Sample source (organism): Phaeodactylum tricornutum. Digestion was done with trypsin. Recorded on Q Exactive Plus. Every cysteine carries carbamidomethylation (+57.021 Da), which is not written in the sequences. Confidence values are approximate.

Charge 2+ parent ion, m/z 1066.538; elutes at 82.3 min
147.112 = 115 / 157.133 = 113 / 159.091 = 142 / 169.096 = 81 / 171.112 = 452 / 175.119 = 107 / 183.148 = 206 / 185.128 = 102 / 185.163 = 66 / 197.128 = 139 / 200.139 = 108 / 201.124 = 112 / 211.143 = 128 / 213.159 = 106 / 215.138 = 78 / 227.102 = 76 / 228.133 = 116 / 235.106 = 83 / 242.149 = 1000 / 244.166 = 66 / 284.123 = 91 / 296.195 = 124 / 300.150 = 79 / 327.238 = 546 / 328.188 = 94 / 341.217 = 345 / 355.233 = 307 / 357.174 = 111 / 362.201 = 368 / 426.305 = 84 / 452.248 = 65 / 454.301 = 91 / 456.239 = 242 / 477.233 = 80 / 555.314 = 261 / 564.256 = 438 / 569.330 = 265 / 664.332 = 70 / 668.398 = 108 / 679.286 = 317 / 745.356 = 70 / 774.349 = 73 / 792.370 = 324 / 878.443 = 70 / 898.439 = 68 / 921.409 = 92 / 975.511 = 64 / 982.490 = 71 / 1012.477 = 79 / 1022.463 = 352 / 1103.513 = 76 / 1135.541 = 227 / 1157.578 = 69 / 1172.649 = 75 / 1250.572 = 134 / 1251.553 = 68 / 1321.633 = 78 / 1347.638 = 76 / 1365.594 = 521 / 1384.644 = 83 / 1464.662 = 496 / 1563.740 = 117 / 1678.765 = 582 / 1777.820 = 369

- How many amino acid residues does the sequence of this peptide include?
  It contains 21 residues.

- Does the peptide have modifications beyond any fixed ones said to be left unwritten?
  No modifications to list.

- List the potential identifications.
  LGAIVDVVDDLTELDSDGASK
Confidence in the match: 0.99
Next best: none

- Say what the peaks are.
  147.11: y1, 157.13: int. AI-CO, 171.11: b2, 185.13: int. AI, 185.16: int. IV-CO, 197.13: int. LT-H2O, 213.16: int. IV, 215.14: int. LT, 242.15: b3, 327.24: a4, 328.19: int. IVD, 341.22: int. GAIV, 355.23: b4, 362.20: y4, 426.31: a5, 454.30: b5, 477.23: y5, 564.26: y6, 569.33: b6, 668.40: b7, 679.29: y7, 774.35: y8-H2O, 792.37: y8, 921.41: y9, 1022.46: y10, 1135.54: y11, 1250.57: y12, 1365.59: y13, 1464.66: y14, 1563.74: y15, 1678.77: y16, 1777.82: y17